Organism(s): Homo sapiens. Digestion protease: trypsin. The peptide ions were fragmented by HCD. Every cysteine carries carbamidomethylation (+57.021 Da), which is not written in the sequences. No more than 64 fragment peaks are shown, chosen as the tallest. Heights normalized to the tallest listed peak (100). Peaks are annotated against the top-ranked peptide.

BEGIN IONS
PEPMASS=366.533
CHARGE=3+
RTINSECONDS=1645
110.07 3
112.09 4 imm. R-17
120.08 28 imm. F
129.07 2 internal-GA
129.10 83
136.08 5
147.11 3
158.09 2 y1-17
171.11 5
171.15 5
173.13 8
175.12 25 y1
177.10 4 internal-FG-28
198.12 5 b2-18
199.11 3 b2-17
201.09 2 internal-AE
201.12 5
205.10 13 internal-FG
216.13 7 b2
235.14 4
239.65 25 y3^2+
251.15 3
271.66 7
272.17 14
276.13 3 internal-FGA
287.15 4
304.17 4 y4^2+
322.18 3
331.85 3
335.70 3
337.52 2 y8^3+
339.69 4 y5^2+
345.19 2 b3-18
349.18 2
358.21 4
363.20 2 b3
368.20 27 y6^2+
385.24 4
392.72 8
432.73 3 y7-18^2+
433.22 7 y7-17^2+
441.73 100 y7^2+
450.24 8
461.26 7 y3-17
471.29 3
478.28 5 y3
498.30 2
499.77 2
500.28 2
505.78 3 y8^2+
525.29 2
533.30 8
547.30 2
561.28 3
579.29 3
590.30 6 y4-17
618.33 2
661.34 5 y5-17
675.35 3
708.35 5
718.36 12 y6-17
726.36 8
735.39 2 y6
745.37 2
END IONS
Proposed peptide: SKFGAEFRR (confidence 99%)
Modified residues: none; Molecular formula: C49H76N16O13; Cleavages seen: 7 of 8; Precursor neutral mass: 1096.577 Da